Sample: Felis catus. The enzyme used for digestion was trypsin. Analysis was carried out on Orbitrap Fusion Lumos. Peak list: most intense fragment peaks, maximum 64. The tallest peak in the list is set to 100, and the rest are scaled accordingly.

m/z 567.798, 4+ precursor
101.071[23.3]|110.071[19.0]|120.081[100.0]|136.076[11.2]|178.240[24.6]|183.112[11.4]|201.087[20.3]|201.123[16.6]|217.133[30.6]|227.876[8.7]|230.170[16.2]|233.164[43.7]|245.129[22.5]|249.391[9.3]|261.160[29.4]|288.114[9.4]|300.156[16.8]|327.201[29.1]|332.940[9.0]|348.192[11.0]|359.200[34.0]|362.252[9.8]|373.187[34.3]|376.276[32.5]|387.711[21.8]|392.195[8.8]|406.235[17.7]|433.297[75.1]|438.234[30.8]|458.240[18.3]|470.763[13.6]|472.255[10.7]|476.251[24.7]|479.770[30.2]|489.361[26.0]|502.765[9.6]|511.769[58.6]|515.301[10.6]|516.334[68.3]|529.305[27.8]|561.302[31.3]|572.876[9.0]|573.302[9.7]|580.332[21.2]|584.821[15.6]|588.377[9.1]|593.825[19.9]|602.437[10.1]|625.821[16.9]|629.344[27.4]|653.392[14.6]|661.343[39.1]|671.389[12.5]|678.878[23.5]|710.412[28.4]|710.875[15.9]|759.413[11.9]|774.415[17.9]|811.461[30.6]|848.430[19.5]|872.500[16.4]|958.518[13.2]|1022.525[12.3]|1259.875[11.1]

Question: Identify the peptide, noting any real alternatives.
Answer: FLSQPFQVAEVFTGHM(+15.99)GK(+229.16)
How sure: firm, 99%

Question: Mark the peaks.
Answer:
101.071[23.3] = immonium Q|110.071[19.0] = immonium H|120.081[100.0] = immonium F|136.076[11.2] = unassigned|178.240[24.6] = unassigned|183.112[11.4] = LS-H2O internal|201.087[20.3] = AE internal|201.123[16.6] = LS internal|217.133[30.6] = PF-CO internal|227.876[8.7] = unassigned|230.170[16.2] = whole tag|233.164[43.7] = a2|245.129[22.5] = PF internal|249.391[9.3] = unassigned|261.160[29.4] = b2|288.114[9.4] = unassigned|300.156[16.8] = VAE internal|327.201[29.1] = y4-CH4SO^2+|332.940[9.0] = unassigned|348.192[11.0] = b3|359.200[34.0] = y4^2+|362.252[9.8] = unassigned|373.187[34.3] = QPF internal|376.276[32.5] = y1|387.711[21.8] = y5^2+|392.195[8.8] = unassigned|406.235[17.7] = y6-CH4SO^2+|433.297[75.1] = y2|438.234[30.8] = y6^2+|458.240[18.3] = b4-H2O|470.763[13.6] = unassigned|472.255[10.7] = PFQV internal|476.251[24.7] = b4|479.770[30.2] = y7-CH4SO^2+|489.361[26.0] = unassigned|502.765[9.6] = y7-H2O^2+|511.769[58.6] = y7^2+|515.301[10.6] = unassigned|516.334[68.3] = y3-CH4SO|529.305[27.8] = y8-CH4SO^2+|561.302[31.3] = y8^2+|572.876[9.0] = unassigned|573.302[9.7] = b5|580.332[21.2] = y3|584.821[15.6] = unassigned|588.377[9.1] = unassigned|593.825[19.9] = y9-CH4SO^2+|602.437[10.1] = unassigned|625.821[16.9] = y9^2+|629.344[27.4] = y10-CH4SO^2+|653.392[14.6] = y4-CH4SO|661.343[39.1] = y10^2+|671.389[12.5] = unassigned|678.878[23.5] = y11-CH4SO^2+|710.412[28.4] = y5-CH4SO|710.875[15.9] = y11^2+|759.413[11.9] = unassigned|774.415[17.9] = y5|811.461[30.6] = y6-CH4SO|848.430[19.5] = b7|872.500[16.4] = unassigned|958.518[13.2] = unassigned|1022.525[12.3] = y7|1259.875[11.1] = unassigned

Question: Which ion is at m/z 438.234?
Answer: m/z: 438.234 | Ion: y6^2+ | Description: the last 6 residues (TGHMGK), charge 2+

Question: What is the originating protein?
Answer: ATP synthase subunit beta (ATP5F1B, A0ABI7XJT4), residues 463 to 480 (shared; other genes: 1).

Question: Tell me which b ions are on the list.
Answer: b2, b3, b4, b5 and b7.

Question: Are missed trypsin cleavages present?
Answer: Missed cleavages: none.